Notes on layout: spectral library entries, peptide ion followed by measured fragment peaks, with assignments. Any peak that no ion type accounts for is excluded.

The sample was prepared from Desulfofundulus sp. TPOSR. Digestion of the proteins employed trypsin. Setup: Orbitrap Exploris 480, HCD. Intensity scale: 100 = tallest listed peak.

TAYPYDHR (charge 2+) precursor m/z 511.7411
110.072 ; intensité 14.9 <imm. H> | 136.076 ; intensité 92.1 <imm. Y> | 145.098 ; intensité 20.0 <a_2+> | 173.093 ; intensité 30.0 <b_2+> | 175.121 ; intensité 7.3 <y_1+> | 312.178 ; intensité 40.8 <y_2+>
344.166 ; intensité 34.1 <y_5++> | 425.699 ; intensité 12.9 <y_6++> | 427.209 ; intensité 4.6 <y_3+> | 590.270 ; intensité 10.3 <y_4+> | 670.296 ; intensité 5.6 <y_5-NH3+> | 687.324 ; intensité 100.0 <y_5+>
850.384 ; intensité 16.2 <y_6+>
Posterior probability: 99%

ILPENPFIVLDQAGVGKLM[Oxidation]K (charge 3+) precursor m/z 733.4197
101.072 ; intensité 22.3 <imm. Q> | 120.082 ; intensité 25.3 <imm. F> | 129.103 ; intensité 38.4 <y_1-H2O+> | 199.182 ; intensité 100.0 <a_2+> | 227.178 ; intensité 31.0 <b_2+> | 341.147 ; intensité 49.7 <PEN internal>
407.237 ; intensité 16.7 <y_3+> | 585.271 ; intensité 21.1 <PENPF internal> | 588.320 ; intensité 14.9 <y_11++> | 592.349 ; intensité 26.3 <y_5+> | 658.027 ; intensité 48.3 <y_18+++> | 698.350 ; intensité 36.3 <PENPFI internal>
748.447 ; intensité 41.1 <y_7+> | 816.468 ; intensité 27.7 <y_15++> | 816.972 ; intensité 33.8 <y_15++ iso1> | 819.474 ; intensité 23.1 <y_8+> | 841.484 ; intensité 14.1 <y_16-CH4SO++> | 864.978 ; intensité 35.3 <y_16-NH3++>
873.489 ; intensité 25.7 <y_16++> | 930.499 ; intensité 11.0 <y_9-NH3+> | 947.541 ; intensité 16.0 <y_9+> | 954.532 ; intensité 19.4 <y_18-CH4SO++> | 986.534 ; intensité 45.3 <y_18++> | 1006.545 ; intensité 10.5 <b_9-NH3+>
1062.564 ; intensité 31.8 <y_10+> | 1175.649 ; intensité 16.3 <y_11+> | 1274.732 ; intensité 19.9 <y_12+>
Posterior probability: 99%

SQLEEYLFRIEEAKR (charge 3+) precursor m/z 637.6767
101.071 ; intensité 6.6 <imm. Q> | 102.056 ; intensité 4.4 <imm. E> | 120.082 ; intensité 7.6 <imm. F> | 136.076 ; intensité 12.9 <imm. Y> | 175.120 ; intensité 24.8 <y_1+> | 216.099 ; intensité 51.6 <b_2+>
243.134 ; intensité 4.3 <LE internal> | 312.158 ; intensité 4.2 <b_3-NH3+> | 329.185 ; intensité 6.7 <b_3+> | 524.800 ; intensité 5.5 <y_8++> | 581.343 ; intensité 7.1 <y_9++> | 632.342 ; intensité 7.7 <y_5+>
662.878 ; intensité 15.7 <y_10++> | 663.377 ; intensité 17.7 <y_10++ iso1> | 727.397 ; intensité 39.1 <y_11++> | 782.920 ; intensité 5.3 <y_12-H2O++> | 783.409 ; intensité 7.5 <y_12-NH3++> | 791.920 ; intensité 59.8 <y_12++>
839.947 ; intensité 4.7 <y_13-NH3++> | 840.449 ; intensité 7.3 <y_13-NH3++ iso1> | 848.461 ; intensité 100.0 <y_13++>
Posterior probability: 99%

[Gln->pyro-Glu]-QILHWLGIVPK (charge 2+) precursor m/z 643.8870
110.072 ; intensité 10.0 <imm. H> | 129.103 ; intensité 31.2 <y_1-H2O+> | 147.113 ; intensité 9.0 <y_1+> | 226.156 ; intensité 12.3 <y_2-H2O+> | 244.166 ; intensité 100.0 <y_2+> | 343.237 ; intensité 9.4 <y_3+>
447.274 ; intensité 10.3 <a_4+> | 475.269 ; intensité 31.9 <b_4+> | 513.344 ; intensité 7.2 <y_5+> | 531.824 ; intensité 3.7 <y_9++> | 626.417 ; intensité 4.9 <y_6+> | 633.356 ; intensité 7.2 <a_5+>
661.350 ; intensité 20.2 <b_5+> | 774.434 ; intensité 23.7 <b_6+> | 812.509 ; intensité 11.0 <y_7+> | 831.454 ; intensité 40.2 <b_7+> | 916.542 ; intensité 10.2 <a_8+> | 944.543 ; intensité 39.8 <b_8+>
1043.610 ; intensité 30.3 <b_9+>
Posterior probability: 99%